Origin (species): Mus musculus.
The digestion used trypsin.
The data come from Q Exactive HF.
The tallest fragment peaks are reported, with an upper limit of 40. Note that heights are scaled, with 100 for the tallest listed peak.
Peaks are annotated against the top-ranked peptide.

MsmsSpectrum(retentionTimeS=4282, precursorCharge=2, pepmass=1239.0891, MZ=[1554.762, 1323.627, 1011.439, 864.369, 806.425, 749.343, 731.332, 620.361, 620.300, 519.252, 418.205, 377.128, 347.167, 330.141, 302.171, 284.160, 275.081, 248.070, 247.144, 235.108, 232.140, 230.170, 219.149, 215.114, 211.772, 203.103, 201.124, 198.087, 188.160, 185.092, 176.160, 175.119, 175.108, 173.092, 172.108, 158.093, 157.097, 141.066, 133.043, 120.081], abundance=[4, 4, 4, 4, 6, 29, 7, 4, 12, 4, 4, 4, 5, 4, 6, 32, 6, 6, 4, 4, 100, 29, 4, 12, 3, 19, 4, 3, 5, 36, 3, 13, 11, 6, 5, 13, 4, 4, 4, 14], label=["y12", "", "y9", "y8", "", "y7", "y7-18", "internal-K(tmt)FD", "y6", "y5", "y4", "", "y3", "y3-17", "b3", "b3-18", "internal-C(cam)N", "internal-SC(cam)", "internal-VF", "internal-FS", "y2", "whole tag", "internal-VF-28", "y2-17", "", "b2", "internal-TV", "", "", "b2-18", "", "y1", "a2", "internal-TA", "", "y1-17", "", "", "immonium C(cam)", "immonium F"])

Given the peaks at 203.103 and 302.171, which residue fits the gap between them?
The peaks are 99.068 apart, matching valine (V) with residue mass 99.068.

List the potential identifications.
TTVFSC(cam)NLGEK(tmt)FDETTADGR, high

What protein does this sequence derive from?
Fatty acid-binding protein 5 (Fabp5, Q05816), residues 62 to 81.